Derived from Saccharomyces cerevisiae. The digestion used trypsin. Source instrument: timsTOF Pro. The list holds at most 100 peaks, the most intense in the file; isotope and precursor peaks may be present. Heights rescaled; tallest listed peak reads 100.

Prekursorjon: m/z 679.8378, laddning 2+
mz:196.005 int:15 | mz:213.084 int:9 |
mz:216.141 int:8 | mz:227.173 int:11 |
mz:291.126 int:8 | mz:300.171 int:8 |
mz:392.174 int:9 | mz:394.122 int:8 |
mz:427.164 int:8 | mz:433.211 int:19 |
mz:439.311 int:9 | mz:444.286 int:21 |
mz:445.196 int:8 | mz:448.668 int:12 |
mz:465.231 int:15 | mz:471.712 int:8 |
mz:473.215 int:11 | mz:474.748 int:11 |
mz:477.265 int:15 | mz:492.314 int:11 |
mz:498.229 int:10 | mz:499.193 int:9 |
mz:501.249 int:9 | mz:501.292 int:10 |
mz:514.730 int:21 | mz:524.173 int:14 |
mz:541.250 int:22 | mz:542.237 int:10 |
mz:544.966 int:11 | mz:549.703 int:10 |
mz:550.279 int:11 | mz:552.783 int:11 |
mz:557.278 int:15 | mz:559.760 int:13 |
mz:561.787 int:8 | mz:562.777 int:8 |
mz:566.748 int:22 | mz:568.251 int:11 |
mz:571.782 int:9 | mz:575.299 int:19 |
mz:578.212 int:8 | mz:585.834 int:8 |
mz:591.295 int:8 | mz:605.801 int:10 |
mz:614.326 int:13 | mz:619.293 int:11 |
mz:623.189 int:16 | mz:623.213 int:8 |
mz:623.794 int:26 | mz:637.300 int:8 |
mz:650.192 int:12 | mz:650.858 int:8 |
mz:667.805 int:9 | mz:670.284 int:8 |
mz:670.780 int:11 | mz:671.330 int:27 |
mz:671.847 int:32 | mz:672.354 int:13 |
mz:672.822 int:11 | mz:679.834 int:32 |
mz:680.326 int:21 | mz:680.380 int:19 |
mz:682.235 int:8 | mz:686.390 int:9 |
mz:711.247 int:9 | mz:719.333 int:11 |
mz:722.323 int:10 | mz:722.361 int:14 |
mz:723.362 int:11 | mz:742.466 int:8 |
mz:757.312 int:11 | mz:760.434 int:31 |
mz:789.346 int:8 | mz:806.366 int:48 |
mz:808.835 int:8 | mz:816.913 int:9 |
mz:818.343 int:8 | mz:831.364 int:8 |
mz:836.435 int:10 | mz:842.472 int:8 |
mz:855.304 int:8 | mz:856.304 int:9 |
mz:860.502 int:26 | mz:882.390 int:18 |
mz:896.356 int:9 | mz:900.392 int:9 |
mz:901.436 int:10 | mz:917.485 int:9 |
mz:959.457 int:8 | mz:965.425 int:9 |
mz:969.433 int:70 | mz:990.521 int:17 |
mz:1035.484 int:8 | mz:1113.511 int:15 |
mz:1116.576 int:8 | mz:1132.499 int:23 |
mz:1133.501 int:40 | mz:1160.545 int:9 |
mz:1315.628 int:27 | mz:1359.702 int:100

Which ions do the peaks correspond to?
  575.299 y(5)
  722.361 y(6) +F
  882.390 y(7) +C[Carbamidomethyl]
  969.433 y(8) +S
  1132.499 y(9) +Y
  566.748 y(9)++
  227.173 b(2) +LL
  477.265 b(4) +YS
  637.300 b(5) +C[Carbamidomethyl]
  557.278 y(5)-H2O
  619.293 b(5)-H2O
  671.330 precursor-NH3++
  679.834 precursor++
  723.362 y(6) M+1

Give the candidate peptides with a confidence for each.
  LLYSC[Carbamidomethyl]FEADLK - 99%

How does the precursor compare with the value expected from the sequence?
The calculated m/z equals 679.8367; accordingly, the error equals +1.7 ppm.

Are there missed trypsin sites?
None present.